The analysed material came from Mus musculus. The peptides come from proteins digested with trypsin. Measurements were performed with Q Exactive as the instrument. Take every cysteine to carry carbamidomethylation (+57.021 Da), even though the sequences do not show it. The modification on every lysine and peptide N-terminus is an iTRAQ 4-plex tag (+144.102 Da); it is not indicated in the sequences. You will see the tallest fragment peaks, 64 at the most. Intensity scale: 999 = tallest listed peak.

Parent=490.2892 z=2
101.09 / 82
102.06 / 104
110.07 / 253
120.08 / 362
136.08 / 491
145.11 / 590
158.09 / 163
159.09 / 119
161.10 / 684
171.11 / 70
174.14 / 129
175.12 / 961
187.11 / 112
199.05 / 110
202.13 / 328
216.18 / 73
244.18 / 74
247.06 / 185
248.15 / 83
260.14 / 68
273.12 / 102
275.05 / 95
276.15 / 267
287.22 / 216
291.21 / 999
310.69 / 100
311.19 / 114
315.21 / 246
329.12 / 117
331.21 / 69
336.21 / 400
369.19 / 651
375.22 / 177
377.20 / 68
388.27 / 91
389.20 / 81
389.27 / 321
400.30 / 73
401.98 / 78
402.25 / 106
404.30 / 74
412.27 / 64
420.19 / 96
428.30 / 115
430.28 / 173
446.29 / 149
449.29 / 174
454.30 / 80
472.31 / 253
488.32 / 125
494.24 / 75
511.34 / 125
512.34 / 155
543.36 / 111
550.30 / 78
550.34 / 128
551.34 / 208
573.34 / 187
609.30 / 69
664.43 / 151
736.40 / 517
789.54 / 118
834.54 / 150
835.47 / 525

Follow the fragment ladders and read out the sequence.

The precursor, m/z 490.2892 with charge state 2+, has neutral mass 978.564 Da.

y-ion ladder, read starting at the C-terminus, from H2O plus a proton (19.018):
y1 175.12: +156.10 = R
y? 550.30: +375.18 = a gap, not read here
y? 736.40: +186.10 = maybe S + V; order not shown
Taking the last y ion from MH+ leaves 243.17 = V with the terminal +144.10

b ions read from the N-terminal end; the starting point is a proton (1.007):
b1 244.18: +243.17 = V with the terminal +144.10
b2 331.21: +87.03 = S
b3 430.28: +99.07 = V
b4 543.36: +113.08 = L/I
From: last b ion; to: whole peptide (MH+ - H2O); difference: 418.20 = a gap, not read here

Joining the ladders at b 543.36 and y 175.12: 262.10 = maybe D + F, or M + M; order not shown

Result: VSVL[262.10 Da]R, incomplete where a mass is shown. L = Leu or Ile.

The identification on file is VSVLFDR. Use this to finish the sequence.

FD accounts for the 262.10 gap (calc. 262.095).
Calculated mass 978.562 Da; observed 978.564 Da.

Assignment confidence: 95%
Interpreted peaks:
- 120.08: imm(F)
- 145.11: tag ion
- 158.09: y1-NH3
- 175.12: y1
- 216.18: a1
- 244.18: b1
- 273.12: y2-NH3
- 331.21: b2
- 412.27: b3-H2O
- 420.19: y3-NH3
- 430.28: b3
- 543.36: b4
- 550.30: y4
- 736.40: y6